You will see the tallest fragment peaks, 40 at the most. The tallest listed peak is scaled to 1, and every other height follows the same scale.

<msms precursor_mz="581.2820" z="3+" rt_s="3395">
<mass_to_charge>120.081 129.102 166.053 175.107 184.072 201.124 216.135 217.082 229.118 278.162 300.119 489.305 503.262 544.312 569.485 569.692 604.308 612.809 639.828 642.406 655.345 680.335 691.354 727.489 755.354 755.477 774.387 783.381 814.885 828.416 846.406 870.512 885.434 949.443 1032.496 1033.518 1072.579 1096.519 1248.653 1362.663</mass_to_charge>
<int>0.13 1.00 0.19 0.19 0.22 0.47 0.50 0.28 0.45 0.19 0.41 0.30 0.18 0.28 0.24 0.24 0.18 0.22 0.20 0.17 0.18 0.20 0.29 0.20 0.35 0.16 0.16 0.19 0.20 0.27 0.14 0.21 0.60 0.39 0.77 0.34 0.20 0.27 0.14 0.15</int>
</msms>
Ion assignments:
  166.053 y1 +M[Oxidation]
  755.354 y6
  949.443 y8 +GH
  1096.519 y9 +F
  612.809 y10²⁺ +K
  814.885 y14²⁺
  229.118 b2 +ID
  680.335 y5-H2O
  691.354 y6-CH4SO
  828.416 y7-CH4SO
  201.124 a2
  120.081 F immonium
Sequence: IDTTSKFGHGRFQTM[Oxidation], firm
Molecular formula: C75H116N22O24S | Monoisotopic mass: 1740.8254 Da | Source protein: Large ribosomal subunit protein uL3 (RPL3, P39023) | Location: 368-382 | Organism: Homo sapiens | Neutral mass: 1740.824 Da | Order not shown by the fragments: T3-S5, G8-H9, G10-T14

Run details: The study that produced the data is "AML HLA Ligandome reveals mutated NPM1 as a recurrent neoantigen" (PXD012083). Species of origin: Homo sapiens. Conditions of this sample: material: peripheral blood mononuclear cells; clinical group: acute myeloid leukemia; extract: HLA-bound peptides (immunoprecipitation). Enzyme field: none; sample not digested. Fragment ions were generated by HCD.